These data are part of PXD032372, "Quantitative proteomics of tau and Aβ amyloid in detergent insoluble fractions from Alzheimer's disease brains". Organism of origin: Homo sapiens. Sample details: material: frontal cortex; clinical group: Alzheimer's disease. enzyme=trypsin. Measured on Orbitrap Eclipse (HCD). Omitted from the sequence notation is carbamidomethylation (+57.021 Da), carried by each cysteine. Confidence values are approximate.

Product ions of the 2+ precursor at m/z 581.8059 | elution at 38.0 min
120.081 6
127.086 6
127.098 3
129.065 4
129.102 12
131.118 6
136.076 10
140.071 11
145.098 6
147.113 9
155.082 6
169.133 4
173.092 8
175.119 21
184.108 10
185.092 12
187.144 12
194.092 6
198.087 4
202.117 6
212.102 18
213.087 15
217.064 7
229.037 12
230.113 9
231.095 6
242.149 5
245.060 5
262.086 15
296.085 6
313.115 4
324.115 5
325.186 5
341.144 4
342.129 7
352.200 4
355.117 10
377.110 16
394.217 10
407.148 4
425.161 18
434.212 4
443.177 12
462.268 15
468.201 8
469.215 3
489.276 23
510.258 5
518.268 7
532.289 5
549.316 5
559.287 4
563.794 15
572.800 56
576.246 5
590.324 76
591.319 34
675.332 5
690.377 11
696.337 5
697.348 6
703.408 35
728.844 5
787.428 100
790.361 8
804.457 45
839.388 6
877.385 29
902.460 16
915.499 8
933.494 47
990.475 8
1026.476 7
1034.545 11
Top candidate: QTETLTSNLR [confident, 99%]
Molecular formula: C47H83N15O19
Calculated mass: 1161.5990 Da
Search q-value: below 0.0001
Species: Homo sapiens
Neutral mass: 1161.597 Da
Stretches of unproven order: S7-L9
Matched peaks: 175.119 [y1], 202.117 [a2], 212.102 [b2-H2O], 213.087 [b2-NH3], 230.113 [b2], 231.095 [int. TE], 341.144 [b3-H2O], 342.129 [b3-NH3], 394.217 [y7-NH3^2], 443.177 [b4-NH3], 489.276 [y4], 572.800 [prec-H2O^2], 590.324 [y5], 703.408 [y6], 787.428 [y7-NH3], 804.457 [y7], 933.494 [y8], 1034.545 [y9]
Another precursor seems to contribute: M(ox)NDPVESSLR (2+), giving 262.086 [b2], 377.110 [b3], 462.268 [y4], 690.377 [y6], 902.460 [y8]